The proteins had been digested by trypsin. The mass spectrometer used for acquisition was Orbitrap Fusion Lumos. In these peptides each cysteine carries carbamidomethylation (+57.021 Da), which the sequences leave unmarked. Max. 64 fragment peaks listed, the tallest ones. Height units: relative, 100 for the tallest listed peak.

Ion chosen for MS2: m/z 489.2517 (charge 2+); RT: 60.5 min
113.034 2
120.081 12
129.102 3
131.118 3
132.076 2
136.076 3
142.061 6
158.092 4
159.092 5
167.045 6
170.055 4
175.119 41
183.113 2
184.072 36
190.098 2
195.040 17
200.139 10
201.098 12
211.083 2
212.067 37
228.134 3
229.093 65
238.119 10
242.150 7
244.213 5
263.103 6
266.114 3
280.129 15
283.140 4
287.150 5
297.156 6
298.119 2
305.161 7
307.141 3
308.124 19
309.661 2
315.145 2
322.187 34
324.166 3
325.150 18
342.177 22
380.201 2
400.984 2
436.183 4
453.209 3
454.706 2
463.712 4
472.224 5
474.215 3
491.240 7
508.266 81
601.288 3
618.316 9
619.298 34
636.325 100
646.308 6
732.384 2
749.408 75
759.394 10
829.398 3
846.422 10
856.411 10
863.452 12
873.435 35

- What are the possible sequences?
  NNLQWFR
Reliability: 0.99
Other contenders: none in contention

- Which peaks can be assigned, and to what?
  - immonium F, 120.081
- y1-17, 158.092
- immonium W, 159.092
- y1, 175.119
- int NL-28, 200.139
- a2, 201.098
- b2-18, 211.083
- b2-17, 212.067
- int NL, 228.134
- b2, 229.093
- int LQ, 242.150
- int QW-28, 287.150
- y2-17, 305.161
- int QW, 315.145
- y2, 322.187
- b3-18, 324.166
- b3-17, 325.150
- b3, 342.177
- b4-17, 453.209
- y3-17, 491.240
- y3, 508.266
- y4-18, 618.316
- y4-17, 619.298
- y4, 636.325
- y5-17, 732.384
- y5, 749.408
- y6-17, 846.422
- y6, 863.452

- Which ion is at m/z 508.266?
  Assignment for m/z 508.266: y3, i.e. the last 3 residues (WFR), charge 1+.

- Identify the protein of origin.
  Aldehyde-alcohol dehydrogenase 2 (ADH2, Q24803), residues 460 to 466; number of other genes with the same peptide: 2.

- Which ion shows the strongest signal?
  The ion at m/z 636.325 is y4, corresponding to the last 4 residues (QWFR), charge 1+.

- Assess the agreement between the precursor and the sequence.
  m/z calculated: 489.2512. Resulting error: +1.0 ppm.